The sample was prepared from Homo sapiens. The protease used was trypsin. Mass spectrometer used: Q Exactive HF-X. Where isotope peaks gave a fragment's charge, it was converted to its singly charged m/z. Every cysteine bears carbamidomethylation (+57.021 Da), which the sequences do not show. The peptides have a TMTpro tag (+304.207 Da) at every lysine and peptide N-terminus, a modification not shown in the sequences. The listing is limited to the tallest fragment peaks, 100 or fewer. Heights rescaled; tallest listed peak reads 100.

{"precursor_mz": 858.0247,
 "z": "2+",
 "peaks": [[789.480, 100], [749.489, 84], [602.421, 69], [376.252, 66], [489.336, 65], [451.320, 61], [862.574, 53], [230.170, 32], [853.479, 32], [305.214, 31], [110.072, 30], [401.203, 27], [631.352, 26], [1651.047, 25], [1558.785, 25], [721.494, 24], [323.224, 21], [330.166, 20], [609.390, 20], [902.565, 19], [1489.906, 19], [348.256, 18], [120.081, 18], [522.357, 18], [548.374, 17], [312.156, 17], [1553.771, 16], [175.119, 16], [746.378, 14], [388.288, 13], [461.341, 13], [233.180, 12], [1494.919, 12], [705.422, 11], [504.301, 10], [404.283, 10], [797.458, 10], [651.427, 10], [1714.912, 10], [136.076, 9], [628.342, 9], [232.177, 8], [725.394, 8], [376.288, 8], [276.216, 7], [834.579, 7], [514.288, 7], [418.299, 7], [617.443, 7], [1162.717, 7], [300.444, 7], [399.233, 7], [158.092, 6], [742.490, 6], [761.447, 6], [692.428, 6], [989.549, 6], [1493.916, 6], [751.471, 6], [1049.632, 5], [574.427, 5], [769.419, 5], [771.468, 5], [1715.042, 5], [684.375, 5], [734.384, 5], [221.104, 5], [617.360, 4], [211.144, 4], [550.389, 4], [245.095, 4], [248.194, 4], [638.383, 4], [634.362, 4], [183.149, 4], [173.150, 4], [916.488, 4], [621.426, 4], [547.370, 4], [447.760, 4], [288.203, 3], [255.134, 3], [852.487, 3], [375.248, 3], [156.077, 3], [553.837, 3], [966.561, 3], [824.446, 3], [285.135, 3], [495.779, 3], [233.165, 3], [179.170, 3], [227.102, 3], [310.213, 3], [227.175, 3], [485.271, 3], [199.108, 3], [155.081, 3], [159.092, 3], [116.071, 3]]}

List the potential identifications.
AILFLPM[+15.9949]SAK (0.99)

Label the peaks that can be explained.
y5-CH4SO 789.480 | b4 749.489 | b3 602.421 | b1 376.252 | b2 489.336 | y1 451.320 | b5 862.574 | y5 853.479 | whole tag 305.214 | a4 721.494 | y3 609.390 | y6-CH4SO 902.565 | a1 348.256 | F immonium 120.081 | y2 522.357 | a2 461.341 | a5 834.579 | y8-CH4SO 1162.717 | y4-CH4SO 692.428 | y7-CH4SO 1049.632 | a3 574.427 | precursor 1715.042 | y6 966.561

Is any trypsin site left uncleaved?
Zero missed sites.

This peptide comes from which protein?
Fibroblast growth factor 2 (FGF2, P09038), residues 278 to 287.